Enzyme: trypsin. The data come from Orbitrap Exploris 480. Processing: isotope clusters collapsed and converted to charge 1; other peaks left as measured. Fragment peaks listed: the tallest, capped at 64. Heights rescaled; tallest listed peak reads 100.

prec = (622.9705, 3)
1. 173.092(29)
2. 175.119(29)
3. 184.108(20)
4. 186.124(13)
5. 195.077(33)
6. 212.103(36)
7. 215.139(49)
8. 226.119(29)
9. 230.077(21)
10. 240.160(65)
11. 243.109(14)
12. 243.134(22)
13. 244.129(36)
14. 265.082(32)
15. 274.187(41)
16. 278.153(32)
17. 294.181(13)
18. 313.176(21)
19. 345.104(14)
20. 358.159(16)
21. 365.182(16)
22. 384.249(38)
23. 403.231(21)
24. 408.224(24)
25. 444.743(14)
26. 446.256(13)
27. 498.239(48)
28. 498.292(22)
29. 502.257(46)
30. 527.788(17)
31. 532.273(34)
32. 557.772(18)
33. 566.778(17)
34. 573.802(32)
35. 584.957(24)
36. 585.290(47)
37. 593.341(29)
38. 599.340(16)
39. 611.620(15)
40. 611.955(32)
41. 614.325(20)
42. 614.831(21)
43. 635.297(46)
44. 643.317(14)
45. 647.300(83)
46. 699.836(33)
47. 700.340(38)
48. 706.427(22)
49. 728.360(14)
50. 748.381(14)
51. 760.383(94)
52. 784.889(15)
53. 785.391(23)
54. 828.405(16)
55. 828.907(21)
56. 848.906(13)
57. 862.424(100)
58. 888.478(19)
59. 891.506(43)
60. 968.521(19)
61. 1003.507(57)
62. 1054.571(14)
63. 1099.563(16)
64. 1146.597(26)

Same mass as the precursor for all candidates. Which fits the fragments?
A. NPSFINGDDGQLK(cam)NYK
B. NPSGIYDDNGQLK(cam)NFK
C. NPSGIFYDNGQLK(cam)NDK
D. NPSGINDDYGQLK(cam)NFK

D fits best. Matched ions (b and y): 3 for A, 10 for B, 4 for C and 12 for D.

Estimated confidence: 90%
Assigned peaks: 585.290 y15+++ iso1, 891.506 y7, 700.340 y11++ iso1, 212.103 b2, 195.077 b2-NH3, 699.836 y11++, 593.341 y4, 408.224 y3, 584.957 y15+++, 785.391 y13++ iso1, 706.427 y5, 828.907 y14++ iso1, 184.108 a2, 527.788 y8++, 828.405 y14++, 784.889 y13++, 1054.571 y8, 345.104 internal NDD, 294.181 y2, 446.256 y7++